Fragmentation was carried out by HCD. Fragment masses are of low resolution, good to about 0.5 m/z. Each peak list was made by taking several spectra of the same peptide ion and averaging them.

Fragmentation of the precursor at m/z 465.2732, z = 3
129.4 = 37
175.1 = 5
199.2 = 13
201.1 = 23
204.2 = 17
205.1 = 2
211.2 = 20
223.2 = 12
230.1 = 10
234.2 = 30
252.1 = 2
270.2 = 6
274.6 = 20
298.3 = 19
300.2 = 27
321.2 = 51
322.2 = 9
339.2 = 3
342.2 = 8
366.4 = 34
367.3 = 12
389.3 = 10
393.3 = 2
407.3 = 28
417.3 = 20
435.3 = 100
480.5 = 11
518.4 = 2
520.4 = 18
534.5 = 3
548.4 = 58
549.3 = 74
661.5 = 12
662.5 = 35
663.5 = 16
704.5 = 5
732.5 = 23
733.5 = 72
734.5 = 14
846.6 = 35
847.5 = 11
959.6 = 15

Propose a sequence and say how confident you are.
PVTHLLAIDLSSK
Match confidence: high

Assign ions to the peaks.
[(234.2, "y(2)"), (321.2, "y(3)"), (549.3, "y(5)"), (662.5, "y(6)"), (733.5, "y(7)"), (846.6, "y(8)"), (959.6, "y(9)"), (480.5, "y(9)++"), (366.4, "y(10)+++"), (298.3, "b(3)"), (435.3, "b(4)"), (548.4, "b(5)"), (661.5, "b(6)"), (732.5, "b(7)"), (270.2, "a(3)"), (407.3, "a(4)"), (520.4, "a(5)"), (704.5, "a(7)"), (417.3, "b(4)-H2O or y(4)-NH3"), (663.5, "y(6) isotope"), (734.5, "y(7) isotope"), (847.5, "y(8) isotope")]

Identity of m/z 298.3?
At m/z 298.3: b(3), corresponding to the first 3 residues (PVT), charge 1+.

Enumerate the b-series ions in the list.
b3, b4, b5, b6 and b7.

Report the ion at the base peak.
The identity of the m/z 435.3 peak is b(4): the first 4 residues (PVTH), charge 1+.

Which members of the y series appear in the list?
y2, y3, y5, y6, y7, y8, y9 and y10.